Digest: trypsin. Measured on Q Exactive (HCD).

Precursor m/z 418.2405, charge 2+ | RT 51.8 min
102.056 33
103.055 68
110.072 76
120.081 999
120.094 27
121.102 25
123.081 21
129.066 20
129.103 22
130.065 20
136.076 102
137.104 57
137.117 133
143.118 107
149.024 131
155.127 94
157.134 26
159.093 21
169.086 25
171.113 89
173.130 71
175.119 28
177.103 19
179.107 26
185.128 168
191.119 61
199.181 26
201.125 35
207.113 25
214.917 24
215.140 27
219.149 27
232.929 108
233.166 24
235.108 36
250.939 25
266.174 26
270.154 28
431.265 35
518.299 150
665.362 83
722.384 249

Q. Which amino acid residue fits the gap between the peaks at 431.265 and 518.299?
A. The observed gap, 87.034, agrees with the residue mass of serine (S), 87.032.

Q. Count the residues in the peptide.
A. Number of residues: 7.

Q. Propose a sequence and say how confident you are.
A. {"LGFSFVR[Label:13C(6)15N(4)]": "95%"}

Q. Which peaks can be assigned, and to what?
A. {"120.081": "Imm-F", "143.118": "a2", "171.113": "b2", "185.128": "y1", "207.113": "internal-FS-CO", "235.108": "internal-FS", "431.265": "y3", "518.299": "y4", "665.362": "y5", "722.384": "y6"}

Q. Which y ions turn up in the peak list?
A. y1, y3, y4, y5 and y6.

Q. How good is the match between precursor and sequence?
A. Calculation gives m/z 418.2386, hence an error of +4.4 ppm.

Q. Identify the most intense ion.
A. The ion Imm-F accounts for m/z 120.081: the immonium ion of phenylalanine.

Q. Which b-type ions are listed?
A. b2.